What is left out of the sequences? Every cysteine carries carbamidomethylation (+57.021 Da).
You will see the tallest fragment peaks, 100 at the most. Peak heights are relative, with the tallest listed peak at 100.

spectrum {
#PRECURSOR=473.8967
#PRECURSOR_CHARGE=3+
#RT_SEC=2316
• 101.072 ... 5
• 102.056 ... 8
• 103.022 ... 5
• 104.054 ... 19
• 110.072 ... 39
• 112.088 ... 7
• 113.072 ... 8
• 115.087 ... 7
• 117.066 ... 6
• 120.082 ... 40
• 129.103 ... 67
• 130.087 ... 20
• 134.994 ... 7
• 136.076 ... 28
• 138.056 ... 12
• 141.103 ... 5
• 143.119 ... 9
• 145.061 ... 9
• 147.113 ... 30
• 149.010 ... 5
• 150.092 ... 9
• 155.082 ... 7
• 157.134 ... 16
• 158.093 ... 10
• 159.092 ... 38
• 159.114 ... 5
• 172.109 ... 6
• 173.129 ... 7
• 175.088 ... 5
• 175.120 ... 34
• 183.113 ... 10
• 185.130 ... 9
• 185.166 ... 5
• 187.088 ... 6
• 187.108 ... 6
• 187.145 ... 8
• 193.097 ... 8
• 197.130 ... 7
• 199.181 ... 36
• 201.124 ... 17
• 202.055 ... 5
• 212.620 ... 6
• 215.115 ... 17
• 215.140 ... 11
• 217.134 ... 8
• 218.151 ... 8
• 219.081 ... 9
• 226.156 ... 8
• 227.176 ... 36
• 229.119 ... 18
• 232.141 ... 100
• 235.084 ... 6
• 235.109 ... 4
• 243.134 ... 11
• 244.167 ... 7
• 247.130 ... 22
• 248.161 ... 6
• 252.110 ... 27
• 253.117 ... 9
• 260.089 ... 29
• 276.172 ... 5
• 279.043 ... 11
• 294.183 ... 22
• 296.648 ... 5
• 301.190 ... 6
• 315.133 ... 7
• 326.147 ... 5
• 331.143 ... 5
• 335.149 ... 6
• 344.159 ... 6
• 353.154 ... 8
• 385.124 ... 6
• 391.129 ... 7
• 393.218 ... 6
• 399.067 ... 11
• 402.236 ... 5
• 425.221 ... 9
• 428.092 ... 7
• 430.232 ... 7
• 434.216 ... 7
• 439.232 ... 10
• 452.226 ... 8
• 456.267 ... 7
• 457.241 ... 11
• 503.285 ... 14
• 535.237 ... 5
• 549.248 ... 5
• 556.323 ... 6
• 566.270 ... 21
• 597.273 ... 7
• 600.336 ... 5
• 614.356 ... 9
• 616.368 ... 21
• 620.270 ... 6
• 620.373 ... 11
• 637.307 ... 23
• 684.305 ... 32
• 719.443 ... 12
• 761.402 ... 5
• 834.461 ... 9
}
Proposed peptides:
* NHTVNAVSGDMFK 0.99
Error: +4.9 ppm
Share of listed intensity explained: 33%
Cleavages seen: 10 of 12
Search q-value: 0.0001
Observed mass: 1418.668 Da
Order not shown by the fragments: N1-H2, G9-D10
What each peak is: y1+ = 147.11, y2+ = 294.18, y3+ = 425.22, y5+ = 597.27, y6+ = 684.31, b2+ = 252.11, b3+ = 353.15, b4+ = 452.23, b5+ = 566.27, b6+ = 637.31, y1-H2O+ = 129.10, y1-NH3+ = 130.09, y2-H2O+ = 276.17, b2-NH3+ = 235.08, b3-H2O+ = 335.15, b4-H2O+ = 434.22, b5-NH3+ = 549.25, internal SGD = 260.09, internal SGDM = 391.13, Imm-M = 104.05, Imm-H = 110.07, Imm-F = 120.08

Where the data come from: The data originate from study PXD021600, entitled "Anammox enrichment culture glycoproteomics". The study's record names Candidatus Kuenenia stuttgartensis and Candidatus Brocadia sapporoensis. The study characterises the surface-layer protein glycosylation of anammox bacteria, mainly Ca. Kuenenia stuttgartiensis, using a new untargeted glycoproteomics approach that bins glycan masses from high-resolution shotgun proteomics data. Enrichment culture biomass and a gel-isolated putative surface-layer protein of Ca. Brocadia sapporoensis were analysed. The sample: material: enrichment culture biomass. Enzymatic digestion was performed using trypsin. Instrument: Q Exactive; fragmentation: HCD.